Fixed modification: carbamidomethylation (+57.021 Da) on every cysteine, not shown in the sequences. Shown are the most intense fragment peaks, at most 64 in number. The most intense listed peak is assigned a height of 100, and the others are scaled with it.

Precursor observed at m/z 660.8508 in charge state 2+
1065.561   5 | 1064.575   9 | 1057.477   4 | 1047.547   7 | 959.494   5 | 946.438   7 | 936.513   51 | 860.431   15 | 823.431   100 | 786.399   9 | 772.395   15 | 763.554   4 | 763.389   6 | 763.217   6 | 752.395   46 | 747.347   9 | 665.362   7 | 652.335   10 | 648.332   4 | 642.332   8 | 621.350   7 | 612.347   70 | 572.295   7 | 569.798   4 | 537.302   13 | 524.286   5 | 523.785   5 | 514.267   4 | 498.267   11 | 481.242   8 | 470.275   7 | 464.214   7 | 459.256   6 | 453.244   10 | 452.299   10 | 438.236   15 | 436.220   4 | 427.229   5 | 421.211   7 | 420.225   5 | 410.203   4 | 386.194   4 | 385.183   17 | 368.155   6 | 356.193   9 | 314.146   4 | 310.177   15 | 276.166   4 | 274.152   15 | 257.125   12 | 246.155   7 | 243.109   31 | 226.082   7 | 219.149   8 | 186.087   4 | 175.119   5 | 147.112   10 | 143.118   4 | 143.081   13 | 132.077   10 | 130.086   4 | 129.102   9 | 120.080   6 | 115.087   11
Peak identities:
147.112 → y1 +K
310.177 → y2 +Y
438.236 → y3 +Q
537.302 → y4 +V
665.362 → y5 +Q
752.395 → y6 +S
823.431 → y7 +A
936.513 → y8 +L
1064.575 → y9 +Q
143.081 → b2 +AA
257.125 → b3 +N
385.183 → b4 +Q
498.267 → b5 +L
129.102 → y1-H2O
130.086 → y1-NH3
420.225 → y3-H2O
421.211 → y3-NH3
648.332 → y5-NH3
1047.547 → y9-NH3
523.785 → y9-H2O++
368.155 → b4-NH3
481.242 → b5-NH3
115.087 → a2
470.275 → a5
652.335 → precursor-NH3++
186.087 → int. AN
243.109 → int. NQ
314.146 → int. ANQ
356.193 → int. NQL
427.229 → int. ANQL
524.286 → y9-H2O++ isotope
Possible sequences:
1) AANQLASQVQYK: 99%
Modified residues: none; Molecular formula: C57H93N17O19; Matched intensity: 61%; Bonds covered: 10 of 11; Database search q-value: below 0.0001; Source protein: Nebulin-related-anchoring protein (Nrap, Q80XB4); Neutral mass: 1319.687 Da

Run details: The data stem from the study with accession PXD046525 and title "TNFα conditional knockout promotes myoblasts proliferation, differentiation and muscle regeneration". Species sampled: Mus musculus. The sample: material: primary myoblasts; genotype: floxed control (Tnf flox); time: 2 days differentiation; extract: nuclear protein fraction. Protease used: trypsin. The measurements used Orbitrap Exploris 480 as the mass spectrometer and HCD for fragmentation.